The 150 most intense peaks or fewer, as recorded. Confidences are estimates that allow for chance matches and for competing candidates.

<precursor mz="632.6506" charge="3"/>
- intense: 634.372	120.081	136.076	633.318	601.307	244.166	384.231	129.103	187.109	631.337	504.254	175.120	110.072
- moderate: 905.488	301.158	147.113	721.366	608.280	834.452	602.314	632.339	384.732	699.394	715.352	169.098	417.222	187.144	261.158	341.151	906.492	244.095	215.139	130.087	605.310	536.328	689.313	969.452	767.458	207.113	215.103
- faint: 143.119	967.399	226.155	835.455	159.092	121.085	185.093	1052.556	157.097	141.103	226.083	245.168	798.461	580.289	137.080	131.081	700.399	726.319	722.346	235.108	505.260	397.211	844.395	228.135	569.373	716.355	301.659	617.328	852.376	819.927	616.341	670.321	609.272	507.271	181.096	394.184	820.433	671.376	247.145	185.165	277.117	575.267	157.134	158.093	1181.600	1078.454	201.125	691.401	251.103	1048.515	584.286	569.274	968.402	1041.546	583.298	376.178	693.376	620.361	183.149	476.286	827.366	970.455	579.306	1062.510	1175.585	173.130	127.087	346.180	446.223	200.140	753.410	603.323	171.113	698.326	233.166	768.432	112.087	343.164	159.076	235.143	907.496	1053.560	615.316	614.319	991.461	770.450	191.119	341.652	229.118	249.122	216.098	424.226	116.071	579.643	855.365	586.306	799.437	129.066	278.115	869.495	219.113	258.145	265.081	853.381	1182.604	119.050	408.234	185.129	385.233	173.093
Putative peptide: DVANAHILAFENPSANGR
Match confidence: high
Other possibilities: none in contention
Chemical formula: C81H126N26O27; Explained intensity: 34%; Backbone bonds with an ion: 11 of 17; Measured neutral mass: 1894.930 Da
Identified fragments:
- 120.081: F immonium
- 601.307: y6
- 187.109: a2
- 504.254: y5
- 175.120: y1
- 110.072: H immonium
- 905.488: b9
- 301.158: y6^2
- 721.366: b7
- 608.280: b6
- 834.452: b8
- 602.314: y6 isotope
- 715.352: y7
- 417.222: y4
- 906.492: b9 isotope
- 215.103: b2
- 835.455: b8 isotope
- 121.085: F immonium isotope
- 1052.556: b10
- 580.289: a6
- 505.260: y5 isotope
- 844.395: y8
- 716.355: y7 isotope
- 301.659: y6^2 isotope
- 394.184: internal-ANAH
- 158.093: y1-17
- 1181.600: b11
- 584.286: y6-17
- 583.298: y6-18
- 827.366: y8-17
- 1062.510: y10
- 1175.585: y11
- 603.323: y6 2nd isotope
- 698.326: y7-17
- 112.087: R-17 immonium
- 907.496: b9 2nd isotope
- 1053.560: b10 isotope
- 991.461: y9
- 258.145: a3
- 1182.604: b11 isotope
Further peaks fit a co-eluting peptide: KFFIYVQDYNESDPK (3+), giving y1 147.113, y2 244.166, y4 446.223, b4 536.328, y5 575.267, y6 689.313, b5 699.394, b6 798.461, y7 852.376, y8 967.399, b8 1041.546

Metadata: The proteins had been digested by trypsin. Precursors were fragmented using HCD.